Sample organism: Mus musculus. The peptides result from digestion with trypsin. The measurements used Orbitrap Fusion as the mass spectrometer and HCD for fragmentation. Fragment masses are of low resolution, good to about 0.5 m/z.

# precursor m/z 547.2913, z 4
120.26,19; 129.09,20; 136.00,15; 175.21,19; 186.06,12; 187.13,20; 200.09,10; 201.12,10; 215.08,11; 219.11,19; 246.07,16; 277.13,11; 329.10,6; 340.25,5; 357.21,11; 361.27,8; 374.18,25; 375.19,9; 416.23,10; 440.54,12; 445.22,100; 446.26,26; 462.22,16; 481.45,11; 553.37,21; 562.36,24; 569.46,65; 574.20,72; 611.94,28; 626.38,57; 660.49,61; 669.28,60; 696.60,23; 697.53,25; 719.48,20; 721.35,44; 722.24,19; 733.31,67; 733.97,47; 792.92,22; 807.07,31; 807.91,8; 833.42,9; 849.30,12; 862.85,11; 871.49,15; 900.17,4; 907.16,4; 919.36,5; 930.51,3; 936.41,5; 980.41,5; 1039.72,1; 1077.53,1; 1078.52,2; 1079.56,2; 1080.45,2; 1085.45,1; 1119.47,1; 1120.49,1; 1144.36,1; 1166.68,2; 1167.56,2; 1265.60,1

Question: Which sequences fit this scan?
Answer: VDVRPATRQNLSQFEAQAR, secure, 99%

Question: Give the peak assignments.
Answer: y(1)+ (175.21); a(2)+ (187.13); b(2)+ (215.08); y(2)+ (246.07); y(3)-NH3+ (357.21); y(6)++ or b(7)-H2O++ (361.27); y(3)+ (374.18); y(3)+ 13C (375.19); y(4)+ (445.22); y(4)+ 13C (446.26); b(10)++ (569.46); y(5)+ (574.20); b(12)-H2O++ (660.49); b(12)++ (669.28); y(18)+++ (696.60); y(6)+ (721.35); y(6)+ 13C (722.24); b(13)++ (733.31); b(14)++ (807.07); y(7)+ (849.30); b(15)++ (871.49); b(16)++ (907.16); y(8)-NH3+ (919.36); y(8)+ (936.41)

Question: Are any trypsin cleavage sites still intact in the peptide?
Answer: 1, located after R8.

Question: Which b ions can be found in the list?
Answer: b2, b10, b12, b13, b14, b15 and b16.